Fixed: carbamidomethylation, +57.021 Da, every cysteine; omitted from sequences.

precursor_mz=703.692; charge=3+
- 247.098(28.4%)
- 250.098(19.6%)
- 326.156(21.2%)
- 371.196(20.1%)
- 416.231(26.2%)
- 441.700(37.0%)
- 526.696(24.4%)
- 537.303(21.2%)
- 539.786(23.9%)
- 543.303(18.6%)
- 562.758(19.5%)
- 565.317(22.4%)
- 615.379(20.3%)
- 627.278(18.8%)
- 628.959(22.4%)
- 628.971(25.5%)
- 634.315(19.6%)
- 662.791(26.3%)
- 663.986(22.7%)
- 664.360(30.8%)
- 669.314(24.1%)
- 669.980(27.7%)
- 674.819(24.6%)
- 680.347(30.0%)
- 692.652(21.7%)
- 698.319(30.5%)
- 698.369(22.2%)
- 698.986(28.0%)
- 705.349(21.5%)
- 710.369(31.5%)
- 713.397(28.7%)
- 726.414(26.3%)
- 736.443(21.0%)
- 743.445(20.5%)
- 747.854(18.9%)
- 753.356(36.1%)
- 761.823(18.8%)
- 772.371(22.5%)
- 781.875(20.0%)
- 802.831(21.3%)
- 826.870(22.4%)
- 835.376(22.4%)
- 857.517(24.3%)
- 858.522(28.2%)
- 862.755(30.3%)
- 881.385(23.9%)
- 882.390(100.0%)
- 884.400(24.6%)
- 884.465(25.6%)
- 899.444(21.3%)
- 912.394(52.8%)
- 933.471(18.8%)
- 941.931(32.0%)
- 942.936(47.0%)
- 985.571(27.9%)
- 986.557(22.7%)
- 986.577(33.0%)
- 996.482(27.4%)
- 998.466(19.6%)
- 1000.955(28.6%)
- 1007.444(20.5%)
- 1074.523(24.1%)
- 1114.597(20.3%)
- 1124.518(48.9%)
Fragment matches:
615.379 → y5
743.445 → y6
985.571 → y8
1114.597 → y9
753.356 → b7
882.390 → b8
441.700 → b8²⁺
1124.518 → b10
562.758 → b10²⁺
627.278 → b11²⁺
747.854 → b13²⁺
726.414 → y6-NH3
674.819 → b12-H2O²⁺
986.577 → y8 13C
Call: EHATTVNELEELQVQLQK
Chance of being right: 90%
Modifications: none; Molecular formula: C90H149N25O33; Calculated mass: 2108.0750 Da; Organism: Homo sapiens; Observed mass: 2108.054 Da; Residues the ladder does not order: E1-N7, V14-K18

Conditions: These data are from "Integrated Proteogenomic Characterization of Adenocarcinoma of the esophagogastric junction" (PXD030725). The sample was taken from Homo sapiens. Tissue ground under liquid nitrogen, lysed, TCA precipitated, trypsin digested; phosphopeptides enriched by IMAC; nanoElute reversed-phase gradient, timsTOF Pro in PASEF mode. Recorded for this sample: material: esophagogastric junction tissue. The digesting enzyme was trypsin.